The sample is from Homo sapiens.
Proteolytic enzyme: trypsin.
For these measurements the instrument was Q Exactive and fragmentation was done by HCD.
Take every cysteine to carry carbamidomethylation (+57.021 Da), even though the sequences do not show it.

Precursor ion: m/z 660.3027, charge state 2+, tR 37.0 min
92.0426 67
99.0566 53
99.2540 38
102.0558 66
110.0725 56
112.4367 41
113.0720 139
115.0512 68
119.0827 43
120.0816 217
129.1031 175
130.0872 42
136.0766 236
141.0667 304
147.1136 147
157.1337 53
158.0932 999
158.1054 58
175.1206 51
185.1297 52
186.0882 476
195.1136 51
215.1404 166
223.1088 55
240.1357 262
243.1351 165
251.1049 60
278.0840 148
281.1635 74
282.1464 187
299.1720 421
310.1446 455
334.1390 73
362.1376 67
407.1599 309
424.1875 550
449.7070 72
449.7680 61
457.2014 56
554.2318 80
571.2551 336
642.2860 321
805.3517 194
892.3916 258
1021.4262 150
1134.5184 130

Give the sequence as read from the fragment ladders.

Precursor: m/z 660.3027; charge: 2+; neutral mass: 1318.591 Da.

Here is the y series, read from the C-terminus and starting from water plus a proton (19.018):
y1 147.1136: +128.0958 = K
y2 310.1446: +163.0310 = M(+31.99)
y3 424.1875: +114.0429 = N
y4 571.2551: +147.0676 = F
y5 642.2860: +71.0309 = A
y6 805.3517: +163.0657 = Y
y7 892.3916: +87.0399 = S
y8 1021.4262: +129.0346 = E
y9 1134.5184: +113.0922 = L/I
MH+ minus the last y ion: 185.08 = a gap that may be A + N, or G + Q (this step gives no order)

With a proton (1.007) as the starting point, the b ladder from the N-terminus reads:
b2 186.0882: +185.0809 = a gap that may be A + N, or G + Q (this step gives no order)
b3 299.1720: +113.0838 = L/I

The steps fix [185.0809 Da]LESYAFNM[Dioxidation]K, where a mass stands for residues that they leave open. Any L could be I.

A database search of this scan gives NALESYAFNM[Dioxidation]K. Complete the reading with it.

- NA: calculated 185.080, observed 185.0809
Calculated mass 1318.586 Da; observed 1318.591 Da.

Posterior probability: 90%
Assigned peaks: [(102.06, "immonium E"), (120.08, "immonium F"), (129.10, "y1-H2O"), (130.09, "y1-NH3"), (136.08, "immonium Y"), (147.11, "y1"), (157.13, "AL-CO internal"), (158.09, "a2"), (185.13, "AL internal"), (186.09, "b2"), (215.14, "LE-CO internal"), (223.11, "SY-CO internal"), (243.14, "LE internal"), (251.10, "SY internal"), (278.08, "NM[Dioxidation] internal"), (281.16, "b3-H2O"), (282.15, "b3-NH3"), (299.17, "b3"), (310.14, "y2"), (407.16, "y3-NH3"), (424.19, "y3"), (554.23, "y4-NH3"), (571.26, "y4"), (642.29, "y5"), (805.35, "y6"), (892.39, "y7"), (1021.43, "y8"), (1134.52, "y9")]